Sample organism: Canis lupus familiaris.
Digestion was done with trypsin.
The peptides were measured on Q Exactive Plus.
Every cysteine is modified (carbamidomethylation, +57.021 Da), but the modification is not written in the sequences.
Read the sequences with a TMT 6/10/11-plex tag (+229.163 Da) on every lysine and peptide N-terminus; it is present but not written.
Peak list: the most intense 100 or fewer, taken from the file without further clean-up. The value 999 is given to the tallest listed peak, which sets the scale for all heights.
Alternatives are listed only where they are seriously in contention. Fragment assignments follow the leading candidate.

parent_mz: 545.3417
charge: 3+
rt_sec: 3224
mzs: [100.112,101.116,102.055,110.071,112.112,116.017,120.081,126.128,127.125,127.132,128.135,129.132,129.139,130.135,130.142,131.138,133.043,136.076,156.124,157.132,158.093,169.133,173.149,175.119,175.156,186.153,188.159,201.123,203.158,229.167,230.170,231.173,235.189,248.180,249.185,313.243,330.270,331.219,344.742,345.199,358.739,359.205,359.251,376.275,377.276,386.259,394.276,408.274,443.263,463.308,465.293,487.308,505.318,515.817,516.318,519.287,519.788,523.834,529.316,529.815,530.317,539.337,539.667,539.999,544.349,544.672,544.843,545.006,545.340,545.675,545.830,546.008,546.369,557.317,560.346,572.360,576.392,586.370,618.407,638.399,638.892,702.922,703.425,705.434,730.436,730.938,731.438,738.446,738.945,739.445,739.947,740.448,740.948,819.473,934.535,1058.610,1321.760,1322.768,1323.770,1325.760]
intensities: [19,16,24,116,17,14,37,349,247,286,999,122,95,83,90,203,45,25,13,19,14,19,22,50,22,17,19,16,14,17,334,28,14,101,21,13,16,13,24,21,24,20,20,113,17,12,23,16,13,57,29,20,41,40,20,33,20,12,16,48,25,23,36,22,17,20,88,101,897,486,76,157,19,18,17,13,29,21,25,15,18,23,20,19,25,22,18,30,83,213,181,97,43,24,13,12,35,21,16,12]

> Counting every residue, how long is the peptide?
Residues: 8.

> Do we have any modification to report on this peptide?
None to report.

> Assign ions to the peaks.
y1: 376.275
y2: 463.308
y3: 576.392
y4: 705.434
y5: 819.473
y7²⁺: 638.399
b2²⁺: 358.739
b3²⁺: 408.274
b4²⁺: 465.293
b5: 1058.610
b5²⁺: 529.815
y1-NH3: 359.251
a1: 331.219
parent-H2O³⁺: 539.337
parent-NH3³⁺: 539.667
parent³⁺: 545.340
E immonium: 102.055
intact tag: 230.170
tag reporter: 126.128
tag reporter: 127.125
tag reporter: 127.132
tag reporter: 128.135
tag reporter: 129.132
tag reporter: 129.139
tag reporter: 130.135
tag reporter: 130.142
tag reporter: 131.138
intact tag+i: 231.173
y1+i: 377.276
b5²⁺+i: 530.317
parent-NH3³⁺+i: 539.999
parent³⁺+i: 545.675
parent³⁺+2i: 546.008

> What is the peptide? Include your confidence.
EKVNELSK (99%)

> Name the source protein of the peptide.
Alpha-S1-casein (CSN1S1, P02662, Bos taurus), residues 50 to 57.